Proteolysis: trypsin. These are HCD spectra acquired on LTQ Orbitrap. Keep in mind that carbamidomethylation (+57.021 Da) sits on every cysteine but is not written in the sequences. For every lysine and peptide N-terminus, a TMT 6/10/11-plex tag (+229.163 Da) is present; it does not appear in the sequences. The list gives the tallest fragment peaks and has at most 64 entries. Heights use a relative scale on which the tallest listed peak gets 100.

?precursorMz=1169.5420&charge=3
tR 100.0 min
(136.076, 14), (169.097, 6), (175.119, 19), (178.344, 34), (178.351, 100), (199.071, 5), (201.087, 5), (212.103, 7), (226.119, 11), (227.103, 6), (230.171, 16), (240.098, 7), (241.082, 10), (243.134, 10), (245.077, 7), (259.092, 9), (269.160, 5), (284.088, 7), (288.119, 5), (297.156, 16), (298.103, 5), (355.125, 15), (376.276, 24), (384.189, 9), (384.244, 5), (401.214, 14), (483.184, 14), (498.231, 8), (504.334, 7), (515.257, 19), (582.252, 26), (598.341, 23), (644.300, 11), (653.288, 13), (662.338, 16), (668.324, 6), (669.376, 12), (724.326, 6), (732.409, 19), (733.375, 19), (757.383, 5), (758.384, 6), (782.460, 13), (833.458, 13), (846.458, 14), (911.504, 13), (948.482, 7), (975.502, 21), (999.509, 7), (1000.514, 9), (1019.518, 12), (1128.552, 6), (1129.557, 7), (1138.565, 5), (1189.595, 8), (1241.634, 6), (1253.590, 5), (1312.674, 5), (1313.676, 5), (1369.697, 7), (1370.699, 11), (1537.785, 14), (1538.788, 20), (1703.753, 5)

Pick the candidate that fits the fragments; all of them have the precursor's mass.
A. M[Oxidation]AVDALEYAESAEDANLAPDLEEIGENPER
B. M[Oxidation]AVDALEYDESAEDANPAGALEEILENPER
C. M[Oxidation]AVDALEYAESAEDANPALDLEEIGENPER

B fits best.

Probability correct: 0.99
Fragment ions:
598.341 → b4-CH4SO
975.502 → b7
1538.788 → y14+i
733.375 → b5
175.119 → y1
515.257 → y4
230.171 → whole tag
662.338 → b4
297.156 → int PAGA
401.214 → y3
846.458 → b6
136.076 → Y immonium
1537.785 → y14
911.504 → b7-CH4SO
782.460 → b6-CH4SO
669.376 → b5-CH4SO
1370.699 → y12+i
644.300 → y5
226.119 → int PAG
384.189 → y3-NH3
1000.514 → y8+i
1189.595 → b9-CH4SO
498.231 → y4-NH3
999.509 → y8
1369.697 → y12
1129.557 → y9+i
1128.552 → y9
1241.634 → y10
384.244 → b2-CH4SO
1138.565 → b8
1253.590 → b9
757.383 → y6
288.119 → int ESA
1313.676 → y11+i
1312.674 → y11